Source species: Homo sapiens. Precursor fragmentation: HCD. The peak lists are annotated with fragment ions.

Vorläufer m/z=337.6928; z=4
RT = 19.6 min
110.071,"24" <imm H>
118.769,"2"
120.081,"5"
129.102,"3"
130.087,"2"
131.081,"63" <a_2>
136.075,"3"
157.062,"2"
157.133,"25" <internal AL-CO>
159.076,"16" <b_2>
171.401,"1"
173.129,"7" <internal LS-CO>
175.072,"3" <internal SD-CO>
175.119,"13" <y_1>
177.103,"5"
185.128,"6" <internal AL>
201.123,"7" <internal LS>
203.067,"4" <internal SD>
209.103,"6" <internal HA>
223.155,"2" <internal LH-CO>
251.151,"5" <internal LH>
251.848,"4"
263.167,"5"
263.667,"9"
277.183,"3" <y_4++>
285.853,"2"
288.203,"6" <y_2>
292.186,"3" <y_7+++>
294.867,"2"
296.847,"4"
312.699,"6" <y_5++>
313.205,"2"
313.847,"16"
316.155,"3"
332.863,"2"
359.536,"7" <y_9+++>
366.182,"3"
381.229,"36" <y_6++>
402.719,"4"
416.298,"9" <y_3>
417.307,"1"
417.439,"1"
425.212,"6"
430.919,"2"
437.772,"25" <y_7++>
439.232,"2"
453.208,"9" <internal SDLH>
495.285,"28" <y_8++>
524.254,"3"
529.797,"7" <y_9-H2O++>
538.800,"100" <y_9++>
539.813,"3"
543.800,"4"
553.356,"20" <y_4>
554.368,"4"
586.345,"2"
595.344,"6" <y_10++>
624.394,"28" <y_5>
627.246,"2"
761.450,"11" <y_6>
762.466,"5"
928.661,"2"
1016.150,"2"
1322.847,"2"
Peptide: SALSDLHAHKLR
How sure: very strong, 99%
Formula: C58H98N20O17 | Calculated monoisotopic mass: 1346.7419 Da | Intensity explained: 81% | Bonds covered: 10 of 11 | Measured neutral mass: 1346.742 Da